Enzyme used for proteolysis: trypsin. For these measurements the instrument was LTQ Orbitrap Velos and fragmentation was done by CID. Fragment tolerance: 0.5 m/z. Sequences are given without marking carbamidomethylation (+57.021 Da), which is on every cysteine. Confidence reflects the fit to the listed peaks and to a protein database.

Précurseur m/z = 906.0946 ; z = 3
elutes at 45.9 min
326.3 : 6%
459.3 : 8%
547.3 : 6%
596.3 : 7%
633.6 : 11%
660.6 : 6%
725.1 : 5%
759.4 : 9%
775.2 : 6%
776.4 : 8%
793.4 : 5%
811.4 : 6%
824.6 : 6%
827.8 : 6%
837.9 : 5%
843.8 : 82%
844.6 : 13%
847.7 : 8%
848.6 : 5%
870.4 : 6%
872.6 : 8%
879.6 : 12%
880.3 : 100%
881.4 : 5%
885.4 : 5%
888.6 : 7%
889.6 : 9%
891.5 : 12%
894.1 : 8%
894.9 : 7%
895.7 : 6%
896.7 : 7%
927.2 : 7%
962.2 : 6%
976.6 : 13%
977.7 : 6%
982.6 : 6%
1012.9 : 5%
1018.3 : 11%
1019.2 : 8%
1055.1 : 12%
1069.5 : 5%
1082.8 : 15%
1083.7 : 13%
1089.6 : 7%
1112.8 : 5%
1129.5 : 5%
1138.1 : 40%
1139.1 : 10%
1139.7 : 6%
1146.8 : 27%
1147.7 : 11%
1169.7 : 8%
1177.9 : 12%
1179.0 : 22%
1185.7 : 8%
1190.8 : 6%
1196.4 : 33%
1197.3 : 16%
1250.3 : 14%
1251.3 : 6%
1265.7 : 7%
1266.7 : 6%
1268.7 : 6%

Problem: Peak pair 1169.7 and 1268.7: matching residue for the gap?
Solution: The spacing comes out at 99.0. That corresponds to valine (V), residue mass 99.1.

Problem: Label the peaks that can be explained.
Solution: 547.3 y5, 776.4 y7 +TK, 976.6 y9 +EA, 1089.6 y10 +I, 1190.8 y11 +T, 725.1 y13++ +EE, 889.6 y16++ +TEV, 1018.3 y18++ +EQ, 1082.8 y19++ +E, 1146.8 y20++ +Q, 1196.4 y21++ +V, 843.8 y22+++ +H, 872.6 y23+++ +S, 326.3 b3 +TSH, 811.4 b7, 1169.7 b10 +QTE, 1268.7 b11 +V, 1185.7 b21++, 1250.3 b22++ +E, 459.3 y4-NH3, 793.4 b7-H2O, 977.7 y9 isotope

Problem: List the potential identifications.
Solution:
1. TSHVQEEQTEVEETIEATKAEEAK (99%)

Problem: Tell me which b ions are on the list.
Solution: b3, b7, b10, b11, b21 and b22.

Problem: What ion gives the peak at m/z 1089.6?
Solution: m/z: 1089.6 | Ion: y10 | Description: the last 10 residues (IEATKAEEAK), charge 1+